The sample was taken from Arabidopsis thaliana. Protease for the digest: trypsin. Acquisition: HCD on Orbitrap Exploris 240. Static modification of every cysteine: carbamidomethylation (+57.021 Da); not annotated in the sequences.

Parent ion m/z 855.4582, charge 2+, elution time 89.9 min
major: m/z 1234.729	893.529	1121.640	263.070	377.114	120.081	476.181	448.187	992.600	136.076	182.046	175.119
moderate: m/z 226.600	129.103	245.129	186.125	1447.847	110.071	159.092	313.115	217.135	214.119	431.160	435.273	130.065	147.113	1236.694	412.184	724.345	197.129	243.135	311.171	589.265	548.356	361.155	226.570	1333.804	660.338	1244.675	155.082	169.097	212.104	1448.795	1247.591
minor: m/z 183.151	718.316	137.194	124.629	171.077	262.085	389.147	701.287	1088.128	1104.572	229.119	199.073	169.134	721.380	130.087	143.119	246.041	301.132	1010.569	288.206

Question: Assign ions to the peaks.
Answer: immonium F = 120.081 | int. VP-CO = 169.134 | y1 = 175.119 | int. NV-CO = 186.125 | int. VP = 197.129 | b2-CH4SO = 199.073 | int. NV = 214.119 | int. EV = 229.119 | int. IE = 243.135 | int. M[Oxidation]N = 262.085 | b2 = 263.070 | y2 = 288.206 | b3-CH4SO = 313.115 | int. M[Oxidation]NV = 361.155 | b3 = 377.114 | b4-CH4SO = 412.184 | y3 = 435.273 | a4 = 448.187 | b4 = 476.181 | y4 = 548.356 | b5 = 589.265 | b6-NH3 = 701.287 | b6 = 718.316 | y7 = 893.529 | y8 = 992.600 | y9 = 1121.640 | y10 = 1234.729 | y11 = 1333.804 | y12 = 1447.847

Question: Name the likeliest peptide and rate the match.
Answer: DM[Oxidation]NVIEVPTFLFIR
Estimated confidence: 0.99

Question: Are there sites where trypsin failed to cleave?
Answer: There are none.

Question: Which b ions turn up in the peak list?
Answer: b2, b3, b4, b5 and b6.

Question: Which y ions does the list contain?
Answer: y1, y2, y3, y4, y7, y8, y9, y10, y11 and y12.

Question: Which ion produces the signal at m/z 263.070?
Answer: The annotation at m/z 263.070 is b2, which stands for the first 2 residues (DM), charge 1+.